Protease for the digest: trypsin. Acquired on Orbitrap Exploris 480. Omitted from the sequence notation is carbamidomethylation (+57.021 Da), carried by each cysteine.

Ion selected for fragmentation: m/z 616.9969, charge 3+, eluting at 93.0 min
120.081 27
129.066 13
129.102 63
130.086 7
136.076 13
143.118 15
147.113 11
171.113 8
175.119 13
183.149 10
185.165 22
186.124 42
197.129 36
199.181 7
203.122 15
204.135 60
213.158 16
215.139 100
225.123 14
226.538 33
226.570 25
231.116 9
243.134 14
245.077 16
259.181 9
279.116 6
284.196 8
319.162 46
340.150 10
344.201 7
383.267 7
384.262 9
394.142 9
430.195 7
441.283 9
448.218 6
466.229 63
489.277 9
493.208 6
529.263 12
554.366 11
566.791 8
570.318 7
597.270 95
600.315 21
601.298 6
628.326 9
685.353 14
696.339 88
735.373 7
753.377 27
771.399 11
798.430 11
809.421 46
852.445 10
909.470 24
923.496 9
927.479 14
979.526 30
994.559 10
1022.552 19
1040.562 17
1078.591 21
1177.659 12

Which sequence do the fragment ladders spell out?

Precursor m/z 616.9969, charge 3+, neutral mass 1847.969 Da.

y series, reading in from the C-terminus, initial value water plus a proton (19.018):
y1 147.113: +128.095 = K
y2 204.135: +57.022 = G
y3 319.162: +115.027 = D
y4 466.229: +147.067 = F
y5 597.270: +131.041 = M
y6 696.339: +99.069 = V
y7 809.421: +113.082 = L/I
y9 979.526: +170.105 = a gap that may be A + V, or G + L/I (this step gives no order)
y10 1078.591: +99.065 = V
y11 1177.659: +99.068 = V
What remains between the final y ion and the whole peptide (MH+)? 671.32 = a gap, left open

The b series is read from the N-terminus and starts from a proton (1.007):
b2 243.134: +242.127 = a gap that may be E + L/I, or K + N (this step gives no order)
b(n) 927.479: +684.345 = a gap, left open
b(n) 1040.562: +113.083 = L/I

From b 243.134, y 1177.659 and the neutral mass: 429.19 = a gap, left open
From b 927.479, y 979.526 and the neutral mass: 57.02 = G

Partial sequence: {242.127}{429.19}VVGLLVMFDGK. Mass does not tell L from I, so L stands for either.

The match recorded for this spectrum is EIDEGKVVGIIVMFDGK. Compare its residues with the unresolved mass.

The gap of 242.127 is EI, calculated 242.127.
The gap of 429.19 is DEGK, calculated 429.186.
Calculated mass 1847.970 Da; observed 1847.969 Da.

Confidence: firm, 99%
Explained peaks: 147.113 is y1+, 204.135 is y2+, 319.162 is y3+, 466.229 is y4+, 597.270 is y5+, 696.339 is y6+, 809.421 is y7+, 979.526 is y9+, 1078.591 is y10+, 1177.659 is y11+, 243.134 is b2+, 927.479 is b9+, 1040.562 is b10+, 129.102 is y1-H2O+, 130.086 is y1-NH3+, 186.124 is y2-H2O+, 448.218 is y4-H2O+, 225.123 is b2-H2O+, 340.150 is b3-H2O+, 753.377 is b7-H2O+, 852.445 is b8-H2O+, 909.470 is b9-H2O+, 1022.552 is b10-H2O+, 215.139 is a2+, 143.118 is internal GI-CO, 171.113 is internal GI, 185.165 is internal IV-CO, 203.122 is internal VM-CO, 213.158 is internal IV, 231.116 is internal VM, 245.077 is internal DE, 279.116 is internal MF, 284.196 is internal GII, 344.201 is internal IVM, 383.267 is internal VGII, 384.262 is internal GKVV, 394.142 is internal MFD, 430.195 is internal DEGK, 493.208 is internal VMFD, 120.081 is imm. F